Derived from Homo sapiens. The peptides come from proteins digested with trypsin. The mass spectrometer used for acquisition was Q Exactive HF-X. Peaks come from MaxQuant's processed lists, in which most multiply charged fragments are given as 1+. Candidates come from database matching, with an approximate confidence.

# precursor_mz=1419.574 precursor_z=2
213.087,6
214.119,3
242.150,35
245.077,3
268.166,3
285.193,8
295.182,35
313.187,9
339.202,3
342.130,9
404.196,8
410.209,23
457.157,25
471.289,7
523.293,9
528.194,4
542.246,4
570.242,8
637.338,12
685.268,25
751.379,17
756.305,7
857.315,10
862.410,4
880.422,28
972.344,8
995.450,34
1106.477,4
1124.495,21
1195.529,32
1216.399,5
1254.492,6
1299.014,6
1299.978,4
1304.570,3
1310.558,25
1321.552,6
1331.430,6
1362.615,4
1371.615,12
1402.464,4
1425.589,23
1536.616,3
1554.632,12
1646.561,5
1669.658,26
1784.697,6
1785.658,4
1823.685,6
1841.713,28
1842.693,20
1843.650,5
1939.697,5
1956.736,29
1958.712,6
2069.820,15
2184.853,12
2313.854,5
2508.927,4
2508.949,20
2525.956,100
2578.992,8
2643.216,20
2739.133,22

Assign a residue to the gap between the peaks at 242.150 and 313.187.
Subtraction gives 71.037, which matches the residue mass of alanine (A) (71.037).

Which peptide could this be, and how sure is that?
VAAAPDEDLDGDDEDDAEDENNIDNR[+6.0201]
Match probability: 99%

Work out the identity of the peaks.
  213.087 internal-PD
  214.119 internal-AAA
  242.150 b3
  245.077 internal-DE
  285.193 a4
  295.182 y2
  313.187 b4
  342.130 internal-PDE
  410.209 y3
  457.157 internal-PDED
  523.293 y4
  570.242 internal-PDEDL
  637.338 y5
  685.268 internal-PDEDLD
  751.379 y6
  862.410 y7-H2O
  880.422 y7
  995.450 y8
  1106.477 y9-H2O
  1124.495 y9
  1195.529 y10
  1254.492 y22-H2O++
  1299.014 y23++
  1310.558 y11
  1425.589 y12
  1536.616 y13-H2O
  1554.632 y13
  1669.658 y14
  1784.697 y15
  1823.685 y16-H2O
  1841.713 y16
  1939.697 y17-NH3
  1956.736 y17
  1958.712 b19
  2069.820 y18
  2184.853 y19
  2313.854 y20
  2508.927 y22-NH3
  2525.956 y22
  2578.992 y23-H2O

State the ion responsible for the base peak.
The ion observed at m/z 2525.956 is y22. It represents the last 22 residues (PDEDLDGDDEDDAEDENNIDNR), charge 1+.